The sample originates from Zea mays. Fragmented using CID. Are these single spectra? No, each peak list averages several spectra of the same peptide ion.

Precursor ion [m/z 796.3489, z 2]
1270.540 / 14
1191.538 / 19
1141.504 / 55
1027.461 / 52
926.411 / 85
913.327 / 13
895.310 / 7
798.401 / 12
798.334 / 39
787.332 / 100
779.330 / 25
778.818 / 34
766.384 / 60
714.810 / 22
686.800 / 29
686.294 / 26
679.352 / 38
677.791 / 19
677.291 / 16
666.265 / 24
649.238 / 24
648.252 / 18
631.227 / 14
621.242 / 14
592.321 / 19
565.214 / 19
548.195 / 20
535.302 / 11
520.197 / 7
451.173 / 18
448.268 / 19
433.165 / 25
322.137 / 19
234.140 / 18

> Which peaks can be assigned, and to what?
y2 234.140
y4 448.268
y5 535.302
y6 592.321
y7 679.352
y8 766.384
y9 926.411
y10 1027.461
y11 1141.504
y12 1270.540
y13^2 686.294
y14^2 714.810
b3 322.137
b4 451.173
b5 565.214
b6 666.265
b8 913.327
y13-H2O^2 677.291
y13-NH3^2 677.791
b4-H2O 433.165
b5-NH3 548.195
b6-H2O 648.252
b6-NH3 649.238
b8-H2O 895.310
parent-H2O^2 787.332
y13^2+i 686.800

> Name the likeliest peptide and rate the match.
{"YGTENTC[Carbamidomethyl]SSGSTLSK": 0.99}

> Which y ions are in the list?
y2, y4, y5, y6, y7, y8, y9, y10, y11, y12, y13 and y14.